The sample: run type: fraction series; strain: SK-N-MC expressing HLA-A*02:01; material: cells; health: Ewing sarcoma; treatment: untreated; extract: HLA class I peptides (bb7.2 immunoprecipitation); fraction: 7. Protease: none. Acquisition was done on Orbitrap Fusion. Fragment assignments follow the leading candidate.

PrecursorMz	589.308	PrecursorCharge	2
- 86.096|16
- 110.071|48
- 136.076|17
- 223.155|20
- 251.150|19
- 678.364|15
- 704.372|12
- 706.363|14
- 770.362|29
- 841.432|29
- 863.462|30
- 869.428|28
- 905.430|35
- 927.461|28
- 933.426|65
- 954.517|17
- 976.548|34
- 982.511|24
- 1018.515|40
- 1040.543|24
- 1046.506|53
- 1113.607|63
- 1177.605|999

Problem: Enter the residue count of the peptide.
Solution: 9 residues in total.

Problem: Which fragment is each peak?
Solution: 927.461 is y7, 1040.543 is y8, 251.150 is b2, 770.362 is b6, 933.426 is b7, 1046.506 is b8, 863.462 is y7-CH4SO, 976.548 is y8-CH4SO, 706.363 is b6-CH4SO, 869.428 is b7-CH4SO, 982.511 is b8-CH4SO, 223.155 is a2, 905.430 is a7, 1018.515 is a8, 1177.605 is precursor, 86.096 is L/I immonium, 110.071 is H immonium, 136.076 is Y immonium

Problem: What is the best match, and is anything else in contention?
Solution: HLDRTM[Oxidation]YLL
Estimated confidence: very strong

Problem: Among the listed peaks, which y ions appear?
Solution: y7 and y8.

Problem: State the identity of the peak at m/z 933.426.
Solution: The peak at m/z 933.426 is assigned to b7, which represents the first 7 residues (HLDRTMY), charge 1+.

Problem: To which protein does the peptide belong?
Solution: Coatomer subunit beta' (COPB2, P35606), residues 556 to 564.